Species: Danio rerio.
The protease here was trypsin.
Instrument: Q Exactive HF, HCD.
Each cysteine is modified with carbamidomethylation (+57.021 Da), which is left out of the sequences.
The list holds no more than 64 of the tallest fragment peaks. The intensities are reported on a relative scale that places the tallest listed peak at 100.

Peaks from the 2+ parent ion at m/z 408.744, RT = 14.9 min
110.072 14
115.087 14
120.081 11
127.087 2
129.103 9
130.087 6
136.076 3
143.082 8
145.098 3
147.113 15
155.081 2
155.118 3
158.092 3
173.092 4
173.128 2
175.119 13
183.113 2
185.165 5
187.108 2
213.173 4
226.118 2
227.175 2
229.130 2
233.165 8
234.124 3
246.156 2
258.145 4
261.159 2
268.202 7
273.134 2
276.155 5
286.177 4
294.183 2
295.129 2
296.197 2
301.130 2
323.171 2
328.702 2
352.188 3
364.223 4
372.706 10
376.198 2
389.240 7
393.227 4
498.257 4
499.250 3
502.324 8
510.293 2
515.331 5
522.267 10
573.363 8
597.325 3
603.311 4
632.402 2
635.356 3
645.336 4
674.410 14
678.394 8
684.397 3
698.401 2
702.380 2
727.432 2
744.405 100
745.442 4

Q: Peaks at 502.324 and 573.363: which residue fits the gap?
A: The gap is 71.039, which matches alanine (A), residue mass 71.037.

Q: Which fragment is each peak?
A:
* 147.113 = y1
* 276.155 = y2
* 389.240 = y3
* 502.324 = y4
* 573.363 = y5
* 674.410 = y6
* 745.442 = y7
* 143.082 = b2
* 129.103 = y1-H2O
* 130.087 = y1-NH3
* 258.145 = y2-H2O
* 328.702 = y6-H2O^2
* 727.432 = y7-H2O
* 364.223 = y7-H2O^2
* 226.118 = b3-H2O
* 115.087 = a2
* 286.177 = int(TAL)

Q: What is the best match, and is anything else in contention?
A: AATALLEK (confident)

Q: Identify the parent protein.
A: Novel protein (si:ch211-31o18.2, Q1LYQ0), residues 231 to 238; number of other genes with the same peptide: 1.

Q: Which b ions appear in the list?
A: b2.

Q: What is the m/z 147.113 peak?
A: That's y1 at m/z 147.113, in other words the last residue (K), charge 1+.